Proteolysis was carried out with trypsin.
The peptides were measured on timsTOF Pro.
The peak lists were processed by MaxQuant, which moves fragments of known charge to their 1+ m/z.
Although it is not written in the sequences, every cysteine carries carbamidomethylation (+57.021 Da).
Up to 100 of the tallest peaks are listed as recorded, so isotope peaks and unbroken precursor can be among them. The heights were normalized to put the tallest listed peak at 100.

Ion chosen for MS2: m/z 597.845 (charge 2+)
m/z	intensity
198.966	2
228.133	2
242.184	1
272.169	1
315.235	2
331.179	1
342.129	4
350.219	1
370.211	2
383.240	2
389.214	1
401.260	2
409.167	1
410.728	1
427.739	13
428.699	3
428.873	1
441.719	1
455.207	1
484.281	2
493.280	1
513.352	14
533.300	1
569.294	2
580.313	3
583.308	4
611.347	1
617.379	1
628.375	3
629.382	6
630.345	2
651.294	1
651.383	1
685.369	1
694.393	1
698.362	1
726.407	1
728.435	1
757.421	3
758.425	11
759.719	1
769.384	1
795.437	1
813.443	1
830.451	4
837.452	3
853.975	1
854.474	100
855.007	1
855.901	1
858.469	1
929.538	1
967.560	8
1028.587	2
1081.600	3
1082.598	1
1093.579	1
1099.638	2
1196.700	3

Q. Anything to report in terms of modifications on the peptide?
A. No modifications to list.

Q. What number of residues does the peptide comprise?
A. 10 residues long.

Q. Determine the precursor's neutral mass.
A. The neutral mass is 1193.675 Da, from (m/z − 1.00728) × 2.

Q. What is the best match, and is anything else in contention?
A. INIPEDLKPR (confidence 99%)

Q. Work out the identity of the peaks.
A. 228.133: b2+; 272.169: y2+; 342.129: internal PED; 370.211: y6-H2O++; 383.240: y3-NH3+; 427.739: y7++; 484.281: y8++; 513.352: y4+; 583.308: internal PEDLK; 611.347: y5-NH3+; 628.375: y5+; 757.421: y6+; 837.452: y7-NH3+; 854.474: y7+; 967.560: y8+; 1081.600: y9+; 1082.598: y9+ 13C

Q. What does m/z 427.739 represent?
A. Peak m/z 427.739 -> y7++: the last 7 residues (PEDLKPR), charge 2+.

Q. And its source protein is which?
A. Cytoplasmic aconitate hydratase (Aco1, P28271), residues 837 to 846.

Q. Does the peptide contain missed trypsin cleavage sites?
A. No missed sites.